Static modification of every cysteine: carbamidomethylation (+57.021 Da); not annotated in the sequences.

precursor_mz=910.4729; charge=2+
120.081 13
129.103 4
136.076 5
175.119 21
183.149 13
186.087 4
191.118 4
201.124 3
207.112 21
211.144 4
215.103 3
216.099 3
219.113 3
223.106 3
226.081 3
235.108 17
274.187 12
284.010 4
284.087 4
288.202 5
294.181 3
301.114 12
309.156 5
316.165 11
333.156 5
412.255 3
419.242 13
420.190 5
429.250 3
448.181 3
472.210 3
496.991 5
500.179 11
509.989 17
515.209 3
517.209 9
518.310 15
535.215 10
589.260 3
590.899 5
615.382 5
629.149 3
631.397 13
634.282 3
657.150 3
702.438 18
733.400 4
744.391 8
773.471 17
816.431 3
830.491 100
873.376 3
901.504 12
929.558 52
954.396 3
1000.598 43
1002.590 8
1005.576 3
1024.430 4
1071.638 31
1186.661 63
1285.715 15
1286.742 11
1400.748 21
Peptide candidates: {"SFGQDVDAAVGAALVMLR": 0.99}
PTMs: none
Chemical formula: C79H130N22O25S
Monoisotopic mass: 1818.9298 Da
Error: +0.8 ppm
Stretches of unproven order: S1-F2, G3-Q4
Peak assignments:
175.119	y1 +R
288.202	y2 +L
419.242	y3 +M
518.310	y4 +V
631.397	y5 +L
702.438	y6 +A
773.471	y7 +A
830.491	y8 +G
929.558	y9 +V
1000.598	y10 +A
1071.638	y11 +A
1186.661	y12 +D
1285.715	y13 +V
1400.748	y14 +D
235.108	b2 +SF
420.190	b4 +GQ
535.215	b5 +D
634.282	b6 +V
517.209	b5-H2O
873.376	b9-H2O
207.112	a2
186.087	GQ internal
215.103	DV internal
301.114	GQD internal
333.156	FGQ internal
448.181	FGQD internal
120.081	F immonium

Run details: Sample organism: Homo sapiens. Acquired with HCD fragmentation.